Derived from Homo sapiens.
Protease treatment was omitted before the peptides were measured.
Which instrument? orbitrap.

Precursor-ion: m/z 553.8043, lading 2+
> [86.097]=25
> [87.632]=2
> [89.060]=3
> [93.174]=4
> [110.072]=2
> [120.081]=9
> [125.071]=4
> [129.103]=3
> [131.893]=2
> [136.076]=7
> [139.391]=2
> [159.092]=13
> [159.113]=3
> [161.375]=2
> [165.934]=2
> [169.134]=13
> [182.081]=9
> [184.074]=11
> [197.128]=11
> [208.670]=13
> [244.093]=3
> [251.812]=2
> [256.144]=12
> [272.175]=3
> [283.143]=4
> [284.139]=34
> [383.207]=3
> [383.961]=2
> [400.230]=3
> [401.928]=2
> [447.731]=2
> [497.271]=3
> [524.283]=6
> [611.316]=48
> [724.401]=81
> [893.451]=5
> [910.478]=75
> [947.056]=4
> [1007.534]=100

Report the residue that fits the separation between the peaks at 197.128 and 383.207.
A residue mass of 186.079, that of tryptophan (W), matches the observed gap of 186.079.

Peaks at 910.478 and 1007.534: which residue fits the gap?
The difference is 97.056, which corresponds to proline (P), residue mass 97.053.

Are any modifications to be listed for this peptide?
The answer is no.

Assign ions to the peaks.
182.081 [y_1 +Y] | 524.283 [y_4 +SVR] | 611.316 [y_5 +S] | 724.401 [y_6 +L] | 910.478 [y_7 +W] | 1007.534 [y_8 +P] | 197.128 [b_2 +VP] | 383.207 [b_3 +W] | 893.451 [y_7-17] | 169.134 [a_2] | 256.144 [int(PW-28)] | 284.139 [int(PW)] | 86.097 [immonium L/I] | 136.076 [immonium Y] | 159.092 [immonium W]

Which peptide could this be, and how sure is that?
VPWLSSVRY (very high)

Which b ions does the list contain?
b2 and b3.

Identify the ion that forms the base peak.
m/z 1007.534 is labelled y_8, which refers to the last 8 residues (PWLSSVRY), charge 1+.

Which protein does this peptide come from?
Mitogen-activated protein kinase kinase kinase 8 (MAP3K8, P41279), residues 70 to 78.

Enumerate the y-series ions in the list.
y1, y4, y5, y6, y7 and y8.